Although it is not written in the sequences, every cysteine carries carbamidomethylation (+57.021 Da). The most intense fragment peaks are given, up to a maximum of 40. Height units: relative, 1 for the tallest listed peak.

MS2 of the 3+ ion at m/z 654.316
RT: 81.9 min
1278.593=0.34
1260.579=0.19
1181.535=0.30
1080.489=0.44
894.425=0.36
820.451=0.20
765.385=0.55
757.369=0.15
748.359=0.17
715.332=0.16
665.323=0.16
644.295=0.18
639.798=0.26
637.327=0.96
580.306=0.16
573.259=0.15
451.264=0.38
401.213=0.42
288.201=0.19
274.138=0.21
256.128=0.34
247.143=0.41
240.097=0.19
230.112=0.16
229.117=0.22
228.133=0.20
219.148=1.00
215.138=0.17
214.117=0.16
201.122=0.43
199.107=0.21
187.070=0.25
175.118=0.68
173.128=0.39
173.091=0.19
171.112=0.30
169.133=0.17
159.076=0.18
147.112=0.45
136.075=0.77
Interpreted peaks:
y(1): 175.118
y(2): 288.201
y(3): 451.264
y(4): 580.306
y(5): 637.327
y(6): 765.385
y(7): 894.425
y(9): 1080.489
y(10): 1181.535
y(11): 1278.593
y(11)^2+: 639.798
b(2): 247.143
y(6)-NH3: 748.359
y(11)-H2O: 1260.579
b(4)-H2O: 401.213
b(6)-H2O: 665.323
a(2): 219.148
int(TG): 159.076
int(PT-CO): 171.112
int(TA): 173.091
int(VT-CO): 173.128
int(GE): 187.070
int(PT): 199.107
int(VT): 201.122
int(PTG): 256.128
int(TAT): 274.138
imm. Y: 136.075
Peptide: FVTATYPTGEEQGEYIR (firm)
Mods: none
Elemental formula: C88H129N21O30
Theoretical neutral mass: 1959.9214 Da
Cleavages seen: 11 of 16
From protein: Programmed cell death 6-interacting protein (pdcd6ip, A0A671U1Q6)
Position in protein: 24-40
Measured neutral mass: 1959.926 Da
Order taken from the database: F1-V2, T3-Y6, G9-E10

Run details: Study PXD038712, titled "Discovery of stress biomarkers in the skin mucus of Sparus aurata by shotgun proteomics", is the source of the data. The biological material was derived from Sparus aurata. Digestion: trypsin. Instrument for these spectra: Q Exactive.